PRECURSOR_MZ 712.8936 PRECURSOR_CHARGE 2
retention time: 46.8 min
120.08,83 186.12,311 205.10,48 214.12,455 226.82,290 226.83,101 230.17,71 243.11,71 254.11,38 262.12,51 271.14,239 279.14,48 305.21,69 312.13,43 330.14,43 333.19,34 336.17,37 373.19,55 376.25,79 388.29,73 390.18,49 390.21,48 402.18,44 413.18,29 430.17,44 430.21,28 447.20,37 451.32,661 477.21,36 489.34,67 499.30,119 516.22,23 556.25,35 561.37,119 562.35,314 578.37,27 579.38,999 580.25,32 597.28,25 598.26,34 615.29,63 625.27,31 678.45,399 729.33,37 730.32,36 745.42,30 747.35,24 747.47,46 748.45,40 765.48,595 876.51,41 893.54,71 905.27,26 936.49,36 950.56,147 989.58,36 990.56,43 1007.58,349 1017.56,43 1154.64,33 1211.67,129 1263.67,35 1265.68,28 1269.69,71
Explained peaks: 579.38 y2, 451.32 y1, 765.48 y4, 214.12 b2, 678.45 y3, 1007.58 y7, 562.35 y2-NH3, 186.12 a2, 271.14 b3, 950.56 y6, 1211.67 y9, 561.37 y2-H2O, 120.08 imm F, 893.54 y5, 243.11 int(GGQ), 305.21 cleaved tag, 262.12 int(GFG), 390.18 int(FGGQ), 205.10 int(GF), 747.47 y4-H2O, 330.14 int(GGQS), 990.56 y7-NH3, 876.51 y5-NH3, 748.45 y4-NH3, 254.11 b3-NH3, 729.33 b8-H2O, 730.32 b8-NH3, 989.58 y7-H2O, 1154.64 y8, 747.35 b8
Peptide candidates:
1. NVGFGGQSVQK[TMTpro] | 99%
Mods: a TMTpro tag on K11 | Precursor mass error: -1.2 ppm | Backbone bonds with an ion: 9 of 10 | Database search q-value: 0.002 | Organism: Bdellovibrio bacteriovorus

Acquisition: Proteolytic enzyme: trypsin. The instrument in this experiment was Orbitrap Fusion Lumos.